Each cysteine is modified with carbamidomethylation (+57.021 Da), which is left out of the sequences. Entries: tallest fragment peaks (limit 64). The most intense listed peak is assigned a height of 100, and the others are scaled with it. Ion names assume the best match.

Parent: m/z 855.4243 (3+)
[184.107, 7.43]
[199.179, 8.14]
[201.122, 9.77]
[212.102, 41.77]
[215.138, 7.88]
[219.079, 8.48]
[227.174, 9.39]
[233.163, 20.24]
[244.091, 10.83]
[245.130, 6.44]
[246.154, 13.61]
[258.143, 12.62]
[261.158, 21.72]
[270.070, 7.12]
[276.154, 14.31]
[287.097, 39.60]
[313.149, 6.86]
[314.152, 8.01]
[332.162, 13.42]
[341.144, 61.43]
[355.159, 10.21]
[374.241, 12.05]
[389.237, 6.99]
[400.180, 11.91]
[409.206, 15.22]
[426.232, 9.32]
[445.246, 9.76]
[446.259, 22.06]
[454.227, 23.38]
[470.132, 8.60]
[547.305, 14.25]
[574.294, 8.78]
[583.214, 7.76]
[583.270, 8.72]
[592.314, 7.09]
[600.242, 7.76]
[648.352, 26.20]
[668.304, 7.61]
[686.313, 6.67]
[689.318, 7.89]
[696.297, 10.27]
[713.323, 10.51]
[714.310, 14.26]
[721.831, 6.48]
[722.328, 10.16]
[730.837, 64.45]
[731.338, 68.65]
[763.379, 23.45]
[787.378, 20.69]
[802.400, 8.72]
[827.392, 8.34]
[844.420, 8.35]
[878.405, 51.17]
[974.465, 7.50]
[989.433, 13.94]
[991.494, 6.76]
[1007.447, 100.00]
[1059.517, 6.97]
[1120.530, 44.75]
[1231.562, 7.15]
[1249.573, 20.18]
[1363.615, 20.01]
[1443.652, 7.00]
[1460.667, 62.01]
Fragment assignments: 184.107 internal PN-CO, 199.179 internal LI-CO, 201.122 internal LS, 212.102 internal PN, 219.079 internal SM, 227.174 internal LI, 233.163 internal IF-CO, 244.091 internal NE, 245.130 internal ML, 258.143 y(2)-H2O, 261.158 internal IF, 270.070 b(3)-NH3, 276.154 y(2), 287.097 b(3), 314.152 internal LSM-H2O, 332.162 internal LSM, 341.144 internal PNE, 374.241 internal LIF, 389.237 y(3), 400.180 b(4), 445.246 internal LSML, 446.259 y(4), 454.227 internal LPNE, 547.305 y(5), 583.270 internal PNEIE, 600.242 b(6)-H2O, 648.352 y(6), 713.323 b(7)-H2O, 714.310 b(7)-NH3, 721.831 y(13)-H2O(2+), 722.328 y(13)-NH3(2+), 730.837 y(13)(2+), 731.338 b(7), 763.379 y(7), 787.378 y(14)(2+), 827.392 b(8)-NH3, 844.420 b(8), 878.405 y(8), 974.465 b(9)-NH3, 989.433 y(9)-H2O, 991.494 b(9), 1007.447 y(9), 1120.530 y(10), 1231.562 y(11)-H2O, 1249.573 y(11), 1363.615 y(12), 1443.652 y(13)-NH3, 1460.667 y(13)
Hits:
  GNDLSMLIFLPNEIEDDTTGLEK 0.90
Calculated mass: 2563.2364 Da
Explained intensity: 88%
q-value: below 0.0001
From protein: Serpin B6 (LOC115569722, A0A671Z2S3)
Location: 289-311
Taxon: Sparus aurata
Neutral mass: 2563.251 Da

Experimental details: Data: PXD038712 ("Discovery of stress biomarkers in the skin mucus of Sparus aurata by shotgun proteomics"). Organism: Sparus aurata. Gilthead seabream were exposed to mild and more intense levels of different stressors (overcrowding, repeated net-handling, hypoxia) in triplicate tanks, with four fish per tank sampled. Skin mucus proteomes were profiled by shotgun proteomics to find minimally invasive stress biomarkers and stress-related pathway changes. enzyme=trypsin. Mass spectrometer used: Q Exactive.